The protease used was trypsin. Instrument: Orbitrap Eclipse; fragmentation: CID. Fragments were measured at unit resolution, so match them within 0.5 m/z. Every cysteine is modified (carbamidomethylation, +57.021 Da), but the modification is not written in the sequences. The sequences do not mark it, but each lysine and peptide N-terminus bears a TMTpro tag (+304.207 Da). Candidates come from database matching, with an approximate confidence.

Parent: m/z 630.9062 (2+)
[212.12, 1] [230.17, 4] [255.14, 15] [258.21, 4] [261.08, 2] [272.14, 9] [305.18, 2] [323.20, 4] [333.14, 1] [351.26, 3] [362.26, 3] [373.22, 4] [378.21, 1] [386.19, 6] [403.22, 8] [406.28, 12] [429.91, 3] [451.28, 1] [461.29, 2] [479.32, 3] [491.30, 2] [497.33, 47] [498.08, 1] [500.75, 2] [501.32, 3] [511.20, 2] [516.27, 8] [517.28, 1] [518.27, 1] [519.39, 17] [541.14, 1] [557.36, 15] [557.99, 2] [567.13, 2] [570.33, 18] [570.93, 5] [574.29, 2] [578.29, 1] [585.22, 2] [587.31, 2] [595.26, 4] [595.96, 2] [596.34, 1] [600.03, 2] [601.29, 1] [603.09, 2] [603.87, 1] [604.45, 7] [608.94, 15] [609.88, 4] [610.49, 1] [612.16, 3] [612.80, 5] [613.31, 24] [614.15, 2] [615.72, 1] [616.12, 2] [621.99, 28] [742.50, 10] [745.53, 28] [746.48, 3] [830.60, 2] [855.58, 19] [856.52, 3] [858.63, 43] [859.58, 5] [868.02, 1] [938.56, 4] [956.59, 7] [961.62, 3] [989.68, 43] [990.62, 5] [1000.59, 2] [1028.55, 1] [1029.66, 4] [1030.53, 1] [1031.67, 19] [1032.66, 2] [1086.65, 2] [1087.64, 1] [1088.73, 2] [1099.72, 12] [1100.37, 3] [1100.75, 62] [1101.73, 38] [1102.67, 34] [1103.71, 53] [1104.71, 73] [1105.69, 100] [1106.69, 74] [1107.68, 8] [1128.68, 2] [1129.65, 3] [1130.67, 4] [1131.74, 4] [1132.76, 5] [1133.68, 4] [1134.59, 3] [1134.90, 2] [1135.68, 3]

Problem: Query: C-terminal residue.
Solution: Arginine [R].

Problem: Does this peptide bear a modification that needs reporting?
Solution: No modifications to list.

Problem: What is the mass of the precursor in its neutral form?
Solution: By the relation M = (m/z − 1.00728) × 2, M is 1259.798 Da.

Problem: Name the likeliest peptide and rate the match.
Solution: {"TLLLLMPR": "near certain"}

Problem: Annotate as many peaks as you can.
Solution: 255.14 -> y2-NH3, 272.14 -> y2, 386.19 -> y3-NH3, 403.22 -> y3, 406.28 -> b1, 501.32 -> b2-H2O, 516.27 -> y4, 517.28 -> y4 M+1, 519.39 -> b2, 604.45 -> a3, 621.99 -> precursor-H2O 2+, 742.50 -> y6, 745.53 -> b4, 746.48 -> b4 M+1, 855.58 -> y7, 856.52 -> y7 M+1, 858.63 -> b5, 859.58 -> b5 M+1, 961.62 -> a6, 989.68 -> b6, 990.62 -> b6 M+1, 1086.65 -> b7, 1087.64 -> b7 M+1

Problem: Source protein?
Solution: Transcriptional regulator, MarR family (KY5_1099, A0A291Q3P2), residues 16 to 23.